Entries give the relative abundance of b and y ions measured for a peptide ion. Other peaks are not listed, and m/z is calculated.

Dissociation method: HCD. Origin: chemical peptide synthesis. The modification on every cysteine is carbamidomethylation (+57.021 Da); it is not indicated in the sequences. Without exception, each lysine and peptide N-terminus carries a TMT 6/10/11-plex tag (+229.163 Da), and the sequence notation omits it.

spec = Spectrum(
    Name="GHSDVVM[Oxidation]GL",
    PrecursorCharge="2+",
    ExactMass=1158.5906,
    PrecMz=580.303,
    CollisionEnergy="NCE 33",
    peak_list=[
    (363.1926,999,"b(5)^2+"),
    (412.7268,619,"b(6)^2+"),
    (313.6584,579,"b(4)^2+"),
    (486.2445,470,"b(7)^2+"),
    (336.1588,440,"y(3)"),
    (824.4464,380,"b(6)"),
    (725.3780,370,"b(5)"),
    (626.3096,330,"b(4)"),
    (514.7552,130,"b(8)^2+"),
    (189.1234,60,"y(2)"),
    (424.2506,60,"b(2)"),
    (435.2272,60,"y(4)"),
    (132.1019,30,"y(1)"),
    (511.2826,30,"b(3)"),
    (971.4818,20,"b(7)")
]
)

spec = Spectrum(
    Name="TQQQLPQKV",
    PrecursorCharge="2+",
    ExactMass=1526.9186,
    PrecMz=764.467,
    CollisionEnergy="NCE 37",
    peak_list=[
    (700.4555,999,"y(4)"),
    (715.3936,569,"b(4)"),
    (828.4777,490,"b(5)"),
    (587.3350,210,"b(3)"),
    (331.2179,190,"b(1)"),
    (459.2765,180,"b(2)"),
    (705.9271,170,"b(8)^2+"),
    (813.5396,170,"y(5)"),
    (475.3441,160,"y(2)"),
    (941.5981,60,"y(6)"),
    (603.4027,50,"y(3)"),
    (1053.5890,50,"b(7)"),
    (1069.6567,40,"y(7)"),
    (1197.7153,40,"y(8)"),
    (350.7314,10,"y(4)^2+"),
    (925.5305,10,"b(6)")
]
)

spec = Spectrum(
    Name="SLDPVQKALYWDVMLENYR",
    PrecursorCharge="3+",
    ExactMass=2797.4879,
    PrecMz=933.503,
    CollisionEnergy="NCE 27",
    peak_list=[
    (545.3132,999,"b(3)"),
    (1127.5983,500,"y(16)^2+"),
    (938.0245,375,"b(12)^2+"),
    (705.9397,250,"b(9)^2+"),
    (787.4713,250,"b(10)^2+"),
    (924.4608,250,"y(7)"),
    (613.8791,125,"b(7)^2+"),
    (649.3976,125,"b(8)^2+")
]
)

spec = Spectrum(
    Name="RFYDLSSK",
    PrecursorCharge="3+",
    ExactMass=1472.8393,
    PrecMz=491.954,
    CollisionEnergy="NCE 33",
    peak_list=[
    (406.2186,999,"b(4)^2+"),
    (663.4238,350,"y(4)"),
    (550.3398,310,"y(3)"),
    (463.3078,230,"y(2)"),
    (376.2757,130,"y(1)"),
    (462.7607,70,"b(5)^2+"),
    (506.2767,60,"b(6)^2+"),
    (811.4300,60,"b(4)"),
    (193.6393,30,"b(1)^2+"),
    (549.7927,30,"b(7)^2+"),
    (778.4508,30,"y(5)"),
    (267.1735,20,"b(2)^2+"),
    (232.1575,10,"y(2)^2+"),
    (275.6735,10,"y(3)^2+"),
    (348.7052,10,"b(3)^2+"),
    (941.5141,10,"y(6)")
]
)

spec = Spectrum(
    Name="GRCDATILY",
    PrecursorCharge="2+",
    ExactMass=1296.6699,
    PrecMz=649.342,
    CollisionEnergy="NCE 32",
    peak_list=[
    (502.2632,999,"b(7)^2+"),
    (445.7212,799,"b(6)^2+"),
    (558.8053,769,"b(8)^2+"),
    (359.6788,709,"b(4)^2+"),
    (890.4352,410,"b(6)"),
    (1003.5192,410,"b(7)"),
    (295.1652,200,"y(2)"),
    (182.0812,160,"y(1)"),
    (395.1974,140,"b(5)^2+"),
    (855.3917,110,"y(7)"),
    (718.3504,100,"b(4)"),
    (1116.6033,80,"b(8)"),
    (789.3875,70,"b(5)"),
    (509.2970,60,"y(4)"),
    (443.2928,30,"b(2)")
]
)

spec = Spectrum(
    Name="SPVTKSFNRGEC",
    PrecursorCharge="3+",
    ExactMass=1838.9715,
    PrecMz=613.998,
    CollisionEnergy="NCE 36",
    peak_list=[
    (762.3955,999,"y(11)^2+"),
    (317.2022,759,"b(1)"),
    (179.0485,480,"y(1)"),
    (486.3181,280,"b(5)^2+"),
    (603.3683,270,"b(7)^2+"),
    (529.8342,240,"b(6)^2+"),
    (660.3898,240,"b(8)^2+"),
    (664.3350,170,"y(9)^2+"),
    (513.3234,120,"b(3)"),
    (869.3571,110,"y(7)"),
    (635.2566,70,"y(5)"),
    (365.1125,50,"y(3)"),
    (713.8691,50,"y(10)^2+"),
    (782.3250,50,"y(6)"),
    (521.2137,40,"y(4)"),
    (308.0911,30,"y(2)"),
    (831.4724,30,"b(11)^2+")
]
)

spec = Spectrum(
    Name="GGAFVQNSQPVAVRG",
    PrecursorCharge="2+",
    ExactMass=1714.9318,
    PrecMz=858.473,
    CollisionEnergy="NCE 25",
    peak_list=[
    (820.9572,999,"b(14)^2+"),
    (598.3671,734,"y(6)"),
    (1118.5792,721,"b(9)"),
    (661.3871,658,"b(5)"),
    (562.3187,557,"b(4)"),
    (1055.5592,519,"y(10)"),
    (415.2502,455,"b(3)"),
    (789.4457,392,"b(6)"),
    (813.4577,303,"y(8)"),
    (927.5007,278,"y(9)"),
    (1154.6277,278,"y(11)"),
    (402.2459,266,"y(4)"),
    (903.4886,266,"b(7)"),
    (1301.6960,215,"y(12)"),
    (344.2131,202,"b(2)"),
    (232.1404,190,"y(2)"),
    (287.1917,177,"b(1)"),
    (331.2088,177,"y(3)"),
    (726.4257,177,"y(7)"),
    (1314.7003,177,"b(11)"),
    (990.5206,152,"b(8)"),
    (1385.7374,76,"b(12)"),
    (1429.7546,76,"y(14)")
]
)

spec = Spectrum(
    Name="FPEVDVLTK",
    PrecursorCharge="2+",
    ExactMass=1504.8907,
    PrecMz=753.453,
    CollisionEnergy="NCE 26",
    peak_list=[
    (1129.6666,999,"y(8)"),
    (377.2386,929,"b(1)"),
    (817.4293,280,"b(5)"),
    (689.4759,270,"y(4)"),
    (477.3234,140,"y(2)"),
    (376.2757,120,"y(1)"),
    (565.3369,120,"y(8)^2+"),
    (590.4075,120,"y(3)"),
    (603.3340,110,"b(3)"),
    (804.5028,100,"y(5)"),
    (903.5712,100,"y(6)"),
    (1029.5818,80,"b(7)"),
    (702.4024,70,"b(4)"),
    (916.4977,70,"b(6)"),
    (1032.6139,20,"y(7)")
]
)